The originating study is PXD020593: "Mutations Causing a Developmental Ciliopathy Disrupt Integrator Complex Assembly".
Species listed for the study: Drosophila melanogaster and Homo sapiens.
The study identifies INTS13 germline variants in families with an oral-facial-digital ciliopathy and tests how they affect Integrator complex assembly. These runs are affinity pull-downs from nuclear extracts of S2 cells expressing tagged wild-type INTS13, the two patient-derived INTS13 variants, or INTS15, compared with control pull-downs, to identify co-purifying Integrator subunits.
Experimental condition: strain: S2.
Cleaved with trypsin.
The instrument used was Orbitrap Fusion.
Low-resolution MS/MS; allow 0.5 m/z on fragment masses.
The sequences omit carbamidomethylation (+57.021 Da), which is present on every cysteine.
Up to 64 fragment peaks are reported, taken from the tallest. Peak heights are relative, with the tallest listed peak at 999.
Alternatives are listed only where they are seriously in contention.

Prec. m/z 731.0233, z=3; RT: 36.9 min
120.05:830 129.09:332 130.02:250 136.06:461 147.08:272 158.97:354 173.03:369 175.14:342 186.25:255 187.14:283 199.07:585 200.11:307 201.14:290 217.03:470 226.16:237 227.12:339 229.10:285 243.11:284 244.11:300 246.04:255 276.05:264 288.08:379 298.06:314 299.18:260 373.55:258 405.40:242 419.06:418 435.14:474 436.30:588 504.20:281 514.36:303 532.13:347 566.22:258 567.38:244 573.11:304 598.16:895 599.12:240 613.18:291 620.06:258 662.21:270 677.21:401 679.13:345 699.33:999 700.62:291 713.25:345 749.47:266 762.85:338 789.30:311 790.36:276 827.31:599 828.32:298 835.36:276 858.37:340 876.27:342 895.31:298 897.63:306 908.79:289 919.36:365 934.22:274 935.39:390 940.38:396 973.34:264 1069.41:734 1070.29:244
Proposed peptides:
1. TDSDIFQDSIELQTYFIR	99%
Chemical formula: C98H147N23O34
Calculated monoisotopic mass: 2190.0481 Da
Intensity explained: 38%
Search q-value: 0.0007
Measured neutral mass: 2190.048 Da
Identified fragments: 120.05: Imm-F, 136.06: Imm-Y, 175.14: y1+, 217.03: b2+, 276.05: a3+, 288.08: y2+, 419.06: b4+, 435.14: y3+, 532.13: b5+, 598.16: y4+, 599.12: y4+ 13C, 679.13: b6+, 699.33: y5+, 827.31: y6+, 828.32: y6+ 13C, 940.38: y7+, 1069.41: y8+, 1070.29: y8+ 13C